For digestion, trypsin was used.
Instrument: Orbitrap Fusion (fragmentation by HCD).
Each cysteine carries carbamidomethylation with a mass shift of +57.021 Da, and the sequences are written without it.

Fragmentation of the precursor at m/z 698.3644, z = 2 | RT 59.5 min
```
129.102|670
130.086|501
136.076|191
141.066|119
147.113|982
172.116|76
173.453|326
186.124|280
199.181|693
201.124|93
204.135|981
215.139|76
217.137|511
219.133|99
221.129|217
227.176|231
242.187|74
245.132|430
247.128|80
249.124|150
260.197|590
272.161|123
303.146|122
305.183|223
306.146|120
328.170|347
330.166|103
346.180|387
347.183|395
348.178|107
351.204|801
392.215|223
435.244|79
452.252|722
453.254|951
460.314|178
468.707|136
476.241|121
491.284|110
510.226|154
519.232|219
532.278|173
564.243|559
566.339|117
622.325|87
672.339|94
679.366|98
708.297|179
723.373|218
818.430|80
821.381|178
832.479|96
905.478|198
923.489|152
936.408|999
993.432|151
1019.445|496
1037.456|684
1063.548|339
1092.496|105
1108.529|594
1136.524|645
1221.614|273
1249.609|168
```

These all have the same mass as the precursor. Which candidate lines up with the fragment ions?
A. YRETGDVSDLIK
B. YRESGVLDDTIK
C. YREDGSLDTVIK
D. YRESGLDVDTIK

Choice C, YREDGSLDTVIK. Matched b and y ion counts: 5 for A, 4 for B, 13 for C and 5 for D.

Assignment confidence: 90%
Labelled peaks: 936.408 b8, 147.113 y1, 1037.456 b9, 129.102 y1-H2O, 1136.524 b10, 1108.529 a10, 260.197 y2, 564.243 b4, 130.086 y1-NH3, 1019.445 b9-H2O, 1221.614 a11, 519.232 b9²⁺, 136.076 Y immonium, 708.297 b6, 460.314 y4, 821.381 b7, 1249.609 b11, 510.226 b9-H2O²⁺, 468.707 b8²⁺, 303.146 b2-NH3, 330.166 int LDT, 832.479 y8, 242.187 y2-H2O